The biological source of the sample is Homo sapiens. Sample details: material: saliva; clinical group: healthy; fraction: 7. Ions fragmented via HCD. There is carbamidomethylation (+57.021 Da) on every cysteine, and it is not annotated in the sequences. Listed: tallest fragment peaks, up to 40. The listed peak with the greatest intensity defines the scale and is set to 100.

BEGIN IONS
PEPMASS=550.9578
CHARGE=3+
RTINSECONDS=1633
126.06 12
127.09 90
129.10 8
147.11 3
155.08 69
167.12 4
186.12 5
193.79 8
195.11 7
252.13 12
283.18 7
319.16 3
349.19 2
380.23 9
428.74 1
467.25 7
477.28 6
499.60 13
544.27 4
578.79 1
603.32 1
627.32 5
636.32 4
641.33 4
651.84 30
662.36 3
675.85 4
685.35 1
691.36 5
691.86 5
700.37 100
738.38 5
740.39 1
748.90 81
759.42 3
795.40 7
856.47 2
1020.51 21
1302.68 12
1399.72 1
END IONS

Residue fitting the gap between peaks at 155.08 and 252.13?
The interval measures 97.05 and matches proline (P), residue mass 97.05.

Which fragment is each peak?
147.11 -> y1 | 319.16 -> y3 | 544.27 -> y5 | 641.33 -> y6 | 738.38 -> y7 | 795.40 -> y8 | 1020.51 -> y10 | 603.32 -> y12++ | 1302.68 -> y13 | 651.84 -> y13++ | 1399.72 -> y14 | 700.37 -> y14++ | 467.25 -> y14+++ | 748.90 -> y15++ | 499.60 -> y15+++ | 155.08 -> b2 | 252.13 -> b3 | 349.19 -> b4 | 856.47 -> b9 | 428.74 -> b9++ | 129.10 -> y1-H2O | 691.36 -> y14-H2O++ | 691.86 -> y14-NH3++ | 740.39 -> y15-NH3++ | 127.09 -> a2 | 167.12 -> internal PP-CO | 186.12 -> internal GK | 195.11 -> internal PP | 283.18 -> internal PGK | 380.23 -> internal PPGK | 477.28 -> internal PPPGK

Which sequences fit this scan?
GPPPPGKPQGPPPQGDK (almost certain)